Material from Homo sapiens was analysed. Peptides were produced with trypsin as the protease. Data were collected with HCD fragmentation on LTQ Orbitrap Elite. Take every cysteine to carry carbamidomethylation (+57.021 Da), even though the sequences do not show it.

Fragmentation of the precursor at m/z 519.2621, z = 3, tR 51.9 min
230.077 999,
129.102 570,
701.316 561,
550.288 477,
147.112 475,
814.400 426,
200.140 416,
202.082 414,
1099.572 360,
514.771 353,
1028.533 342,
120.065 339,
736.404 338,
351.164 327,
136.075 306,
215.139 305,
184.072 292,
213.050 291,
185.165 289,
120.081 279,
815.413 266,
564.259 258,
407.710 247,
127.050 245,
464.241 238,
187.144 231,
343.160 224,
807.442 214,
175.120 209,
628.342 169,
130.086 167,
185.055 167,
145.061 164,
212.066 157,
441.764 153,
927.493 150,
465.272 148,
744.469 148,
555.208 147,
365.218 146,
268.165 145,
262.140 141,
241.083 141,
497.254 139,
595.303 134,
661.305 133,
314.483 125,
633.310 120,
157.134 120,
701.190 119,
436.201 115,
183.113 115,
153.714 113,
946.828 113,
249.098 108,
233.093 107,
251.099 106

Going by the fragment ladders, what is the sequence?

Precursor at m/z 519.2621 and 3+, hence neutral mass 1554.764 Da.

y ladder from the C-terminus, baseline water + proton = 19.018:
y1 147.112: +128.094 = K
y2 262.140: +115.028 = D
y4 436.201: +174.061 = perhaps S + S
y5 564.259: +128.058 = Q
y6 701.316: +137.057 = H
y7 814.400: +113.084 = L/I
y8 927.493: +113.093 = L/I
y9 1028.533: +101.040 = T
y10 1099.572: +71.039 = A
From the end of the y ladder to the whole peptide (MH+): 456.20 = a gap, not read here

Together the steps give (456.20 Da)ATLLHQ(174.061 Da)DK, with each open stretch written as its mass. Each L may be isoleucine.

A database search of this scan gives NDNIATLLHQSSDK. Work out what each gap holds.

456.20: NDNI, 456.197 by calculation
174.061: SS, 174.064 by calculation
Whole peptide: calculated 1554.764 Da, measured 1554.764.

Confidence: almost certain
Matched peaks:
mz,ion
129.102,y1-18
130.086,y1-17
147.112,y1
187.144,int TL-28
202.082,a2
212.066,b2-18
213.050,b2-17
215.139,int TL
230.077,b2
262.140,y2
343.160,int DNI
351.164,y6^2
407.710,y7^2
436.201,y4
464.241,y8^2
514.771,y9^2
550.288,y10^2
564.259,y5
595.303,b11-18^2
701.316,y6
814.400,y7
927.493,y8
1028.533,y9
1099.572,y10